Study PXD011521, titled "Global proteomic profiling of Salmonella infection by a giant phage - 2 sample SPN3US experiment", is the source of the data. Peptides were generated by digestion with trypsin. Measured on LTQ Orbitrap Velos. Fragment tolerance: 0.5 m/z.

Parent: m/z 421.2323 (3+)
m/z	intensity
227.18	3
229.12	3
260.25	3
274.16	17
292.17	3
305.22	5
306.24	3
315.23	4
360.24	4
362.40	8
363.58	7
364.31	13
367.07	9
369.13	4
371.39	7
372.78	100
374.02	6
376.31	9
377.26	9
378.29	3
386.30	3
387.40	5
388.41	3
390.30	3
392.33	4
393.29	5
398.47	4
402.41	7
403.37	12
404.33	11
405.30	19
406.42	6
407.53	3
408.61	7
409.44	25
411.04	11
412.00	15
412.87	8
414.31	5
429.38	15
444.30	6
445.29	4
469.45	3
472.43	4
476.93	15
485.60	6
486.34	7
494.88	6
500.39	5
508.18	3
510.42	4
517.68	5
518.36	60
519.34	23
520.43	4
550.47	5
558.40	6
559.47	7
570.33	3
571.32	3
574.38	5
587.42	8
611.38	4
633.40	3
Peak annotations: y2 (274.16) | b3 (292.17) | y7^2 (372.78) | a4 (377.26) | b4 (405.30) | b4 M+1 (406.42) | y8^2 or b9-H2O^2 (429.38) | y4 (444.30) | y9-H2O^2 (476.93) | b5 (518.36) | b5 M+1 (519.34) | y5 (558.40) | b6 (633.40)
Putative peptide: GSFLIDANGIVR
Certainty: confident, 99%
PTMs: none
Elemental formula: C56H92N16O17
Error: -6.0 ppm
Matched intensity: 48%
Backbone bonds with an ion: 7 of 11
Stretches of unproven order: G1-F3, G9-I10, V11-R12